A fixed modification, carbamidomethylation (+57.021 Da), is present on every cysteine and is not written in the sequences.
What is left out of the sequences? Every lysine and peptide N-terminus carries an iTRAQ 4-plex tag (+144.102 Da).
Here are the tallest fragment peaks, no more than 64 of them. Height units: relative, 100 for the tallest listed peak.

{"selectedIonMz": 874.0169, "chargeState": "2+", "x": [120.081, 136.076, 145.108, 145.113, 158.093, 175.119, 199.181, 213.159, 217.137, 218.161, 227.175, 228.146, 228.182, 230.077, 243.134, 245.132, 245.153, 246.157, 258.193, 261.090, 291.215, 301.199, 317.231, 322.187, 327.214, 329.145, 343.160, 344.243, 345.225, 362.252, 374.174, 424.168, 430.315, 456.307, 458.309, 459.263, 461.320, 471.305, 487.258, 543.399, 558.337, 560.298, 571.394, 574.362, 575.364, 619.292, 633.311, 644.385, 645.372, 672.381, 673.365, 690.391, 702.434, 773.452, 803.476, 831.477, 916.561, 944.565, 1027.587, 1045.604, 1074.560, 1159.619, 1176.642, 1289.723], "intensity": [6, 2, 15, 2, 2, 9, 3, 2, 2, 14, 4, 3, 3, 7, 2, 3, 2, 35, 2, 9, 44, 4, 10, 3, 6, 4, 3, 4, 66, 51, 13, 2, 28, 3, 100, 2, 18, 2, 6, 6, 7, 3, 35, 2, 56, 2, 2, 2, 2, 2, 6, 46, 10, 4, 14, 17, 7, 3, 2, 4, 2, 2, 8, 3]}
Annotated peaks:
y1 +K	291.22
y2 +A	362.25
y3 +V	461.32
y4 +N	575.36
y5 +N[Deamidated]	690.39
y6 +I	803.48
y7 +L	916.56
y8 +E	1045.60
y9 +M	1176.64
y10 +I	1289.72
y10²⁺	645.37
b1 +T	246.16
b2 +V	345.23
b3 +L	458.31
b4 +I	571.39
b5 +M	702.43
b6 +E	831.48
b7 +L	944.57
y2-H2O	344.24
y4-NH3	558.34
y5-NH3	673.37
y8-H2O	1027.59
y9-NH3	1159.62
b2-H2O	327.21
a1	218.16
a2	317.23
a3	430.32
a4	543.40
internal LI-CO	199.18
internal VL	213.16
internal IM-CO	217.14
internal LI	227.18
internal N[Deamidated]N	230.08
internal EL	243.13
internal IM	245.13
internal ME	261.09
internal N[Deamidated]NV	329.15
internal IN[Deamidated]N	343.16
internal IME	374.17
internal LIME	487.26
cleaved tag	145.11
Sequences that fit:
1. TVLIMELIN[Deamidated]NVAK | confident, 99%
Elemental formula: C73[13C]6H139N17[15N]2O22S
Share of listed intensity explained: 91%
Bond coverage: 12 of 12
Protein: ATP synthase F(1) complex catalytic subunit beta, mitochondrial (Atp5f1b, P56480)
Residues: 213-225
Neutral mass: 1746.019 Da
Residues the ladder does not order: none

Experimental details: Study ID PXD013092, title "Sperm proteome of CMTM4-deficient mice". The sample was prepared from Mus musculus. The digesting enzyme was trypsin. Acquisition was done on Q Exactive.